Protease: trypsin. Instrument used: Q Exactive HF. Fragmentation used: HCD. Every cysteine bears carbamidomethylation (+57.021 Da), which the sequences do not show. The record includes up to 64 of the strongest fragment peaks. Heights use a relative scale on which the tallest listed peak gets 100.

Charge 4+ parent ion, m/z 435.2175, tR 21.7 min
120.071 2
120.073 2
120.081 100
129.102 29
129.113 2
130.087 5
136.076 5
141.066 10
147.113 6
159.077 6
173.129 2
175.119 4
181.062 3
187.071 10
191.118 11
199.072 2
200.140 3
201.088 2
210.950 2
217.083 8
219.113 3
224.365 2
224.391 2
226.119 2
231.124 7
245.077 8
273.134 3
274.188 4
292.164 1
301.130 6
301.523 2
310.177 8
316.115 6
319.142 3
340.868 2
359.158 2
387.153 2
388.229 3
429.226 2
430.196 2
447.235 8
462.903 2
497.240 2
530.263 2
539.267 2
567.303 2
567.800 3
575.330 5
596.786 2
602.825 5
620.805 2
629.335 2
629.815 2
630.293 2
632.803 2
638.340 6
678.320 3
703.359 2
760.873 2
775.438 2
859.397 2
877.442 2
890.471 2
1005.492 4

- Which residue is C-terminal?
  Lysine (K)

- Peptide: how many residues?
  Its length is 15 residues.

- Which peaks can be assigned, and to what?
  {"y1 +K": 147.113, "y2 +Y": 310.177, "y3 +H": 447.235, "y4 +K": 575.330, "y6 +SI": 775.438, "y6^2+": 388.229, "y7 +D": 890.471, "y8 +D": 1005.492, "y9^2+ +K": 567.303, "y10^2+ +A": 602.825, "y11^2+ +A": 638.340, "b2 +FA": 219.113, "y1-18": 129.102, "y1-17": 130.087, "y2-18": 292.164, "y3-18": 429.226, "y11-18^2+": 629.335, "a2": 191.118, "internal AD-28": 159.077, "internal AD": 187.071, "internal AK": 200.140, "internal EA": 201.088, "internal DE-28": 217.083, "internal DE": 245.077, "internal HY-28": 273.134, "internal HY": 301.130, "internal ADE": 316.115, "internal KDD": 359.158, "internal ADEA": 387.153, "internal AKDD": 430.196, "imm. F": 120.081, "imm. Y": 136.076}

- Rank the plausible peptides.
  FADEAAKDDSIKHYK
Confidence: 0.99

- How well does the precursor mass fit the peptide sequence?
  Since the calculated m/z is 435.2165, the error works out to +2.3 ppm.

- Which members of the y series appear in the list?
  y1, y2, y3, y4, y6, y7, y8, y9, y10 and y11.